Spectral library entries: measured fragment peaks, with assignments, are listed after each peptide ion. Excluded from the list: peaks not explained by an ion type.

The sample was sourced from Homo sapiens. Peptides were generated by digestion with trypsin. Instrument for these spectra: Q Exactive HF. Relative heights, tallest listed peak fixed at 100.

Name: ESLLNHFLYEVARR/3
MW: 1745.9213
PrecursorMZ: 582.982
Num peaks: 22
136.076 100 imm. Y
157.109 5 y1-H2O+
175.119 32 y1+
189.086 6 a2+
199.071 22 b2-H2O+
217.081 19 b2+
312.155 16 b3-H2O+
330.164 5 b3+
453.759 6 y7++
527.297 25 y8++
539.968 6 y13+++
576.974 16 parent-H2O+++
577.310 25 parent-NH3+++
595.825 33 y9++
644.334 11 y10-NH3++
652.845 80 y10++
676.348 13 b6-H2O+
700.877 6 y11-NH3++
709.387 57 y11++
765.931 23 y12++
809.440 13 y13++
809.945 18 y13++ iso1
Estimated confidence: 0.99

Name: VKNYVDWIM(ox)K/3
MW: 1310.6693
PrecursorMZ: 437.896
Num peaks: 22
129.102 100 y1-H2O+
130.086 12 y1-NH3+
136.076 77 imm. Y
147.113 19 y1+
159.091 54 imm. W
228.171 17 b2+
230.150 44 y2-CH4SO+
288.646 14 y4-NH3++
294.148 88 y2+
325.187 11 b3-NH3+
342.213 15 b3+
343.236 24 y3-CH4SO+
407.231 64 y3+
415.198 16 int. DWI
477.281 36 a4+
488.245 21 b4-NH3+
505.277 48 b4+
529.313 32 y4-CH4SO+
593.309 33 y4+
644.338 73 y5-CH4SO+
708.337 83 y5+
719.369 7 b6+
Estimated confidence: 0.99

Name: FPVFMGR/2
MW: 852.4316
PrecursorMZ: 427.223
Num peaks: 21
70.066 79 imm. P
72.081 21 imm. V
112.087 1 imm. R-NH3
120.081 79 imm. F
158.093 3 y1-NH3+
169.133 61 int. PV-CO
175.118 7 y1+
197.128 34 int. PV
215.114 2 y2-NH3+
217.133 31 a2+
219.148 2 int. VF-CO
232.140 8 y2+
245.128 22 b2+
247.144 1 int. VF
344.196 8 b3+
346.152 2 y3-NH3+
353.688 38 y6++
363.180 17 y3+
510.249 100 y4+
609.316 56 y5+
706.375 13 y6+
Estimated confidence: 0.99

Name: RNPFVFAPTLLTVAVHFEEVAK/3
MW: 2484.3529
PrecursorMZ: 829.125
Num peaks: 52
171.112 6 int. VA
181.097 15 int. PT-H2O
199.107 11 int. PT
201.123 7 y2-NH3+
218.150 17 y2+
271.150 5 b2+
294.180 10 int. PTL-H2O
312.190 6 int. PTL
317.217 6 y3+
416.727 12 b7++
430.220 12 y7++
446.259 6 y4+
506.774 10 b9-H2O++
515.274 11 b4+
515.776 12 b9++
543.217 6 int. HFEE
563.313 21 b10-H2O++
564.804 6 y10++
572.316 8 b10++
575.300 8 y5+
614.341 26 b5+
628.854 5 b11++
670.379 14 b12-H2O++
679.383 9 b12++
719.913 10 b13-H2O++
722.370 25 y6+
761.408 35 b6+
832.445 100 b7+
859.429 48 y7+
882.497 5 b16++
958.500 40 y8+
1012.530 36 b9-H2O+
1020.548 6 b18++
1029.537 61 y9+
1030.542 72 b9+
1085.068 14 b19++
1115.631 7 a10+
1128.604 32 y10+
1134.607 7 b20++
1143.628 38 b10+
1170.110 5 b21++
1228.720 5 a11+
1229.654 59 y11+
1256.719 17 b11+
1339.735 10 b12-H2O+
1342.734 20 y12+
1357.742 6 b12+
1455.807 4 y13+
1456.830 10 b13+
1527.854 6 b14+
1626.945 13 b15+
1653.909 6 y15+
Estimated confidence: 0.99